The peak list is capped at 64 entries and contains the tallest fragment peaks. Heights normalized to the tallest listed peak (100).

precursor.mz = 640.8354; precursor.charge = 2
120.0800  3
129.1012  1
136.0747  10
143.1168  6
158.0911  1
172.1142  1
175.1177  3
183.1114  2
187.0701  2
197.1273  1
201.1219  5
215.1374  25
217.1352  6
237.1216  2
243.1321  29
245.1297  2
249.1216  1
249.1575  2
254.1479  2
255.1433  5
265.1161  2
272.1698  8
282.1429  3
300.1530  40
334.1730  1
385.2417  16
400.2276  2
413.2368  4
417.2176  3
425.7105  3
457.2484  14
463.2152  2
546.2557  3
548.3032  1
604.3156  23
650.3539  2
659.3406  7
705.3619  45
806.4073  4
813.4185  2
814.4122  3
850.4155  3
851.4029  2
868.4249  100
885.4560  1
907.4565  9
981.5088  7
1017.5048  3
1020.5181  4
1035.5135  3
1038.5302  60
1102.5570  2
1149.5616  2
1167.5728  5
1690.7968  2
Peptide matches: {"LEGIYTFGQPR": "near certain"}
Mods: none | Molecular formula: C59H89N15O17 | Precursor mass error: +0.1 ppm | Intensity explained: 87% | Cleavages seen: 10 of 10 | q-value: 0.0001 | Precursor neutral mass: 1279.656 Da
Peak identities:
- Imm-F, 120.08
- Imm-Y, 136.07
- y1-NH3, 158.09
- y1, 175.12
- int. EG, 187.07
- a2, 215.14
- int. YT-CO, 237.12
- b2, 243.13
- int. TF, 249.12
- y2-NH3, 255.14
- int. YT, 265.12
- y2, 272.17
- b3-H2O, 282.14
- b3, 300.15
- int. GIY, 334.17
- a4, 385.24
- y3, 400.23
- b4, 413.24
- y7-H2O++, 425.71
- y4, 457.25
- int. EGIY, 463.22
- y5, 604.32
- b6-H2O, 659.34
- y6, 705.36
- b7-H2O, 806.41
- y7-H2O, 850.42
- y7-NH3, 851.40
- y7, 868.42
- y8, 981.51
- y9-H2O, 1020.52
- y9, 1038.53
- y10-H2O, 1149.56
- y10, 1167.57

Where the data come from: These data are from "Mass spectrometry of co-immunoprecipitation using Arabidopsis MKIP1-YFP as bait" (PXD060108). The sample was prepared from Arabidopsis thaliana. Recorded for this sample: strain: Col-0; extract: anti-YFP co-immunoprecipitate. The digest was prepared with trypsin. Instrument: Q Exactive. The peak lists were processed by MaxQuant, which moves fragments of known charge to their 1+ m/z.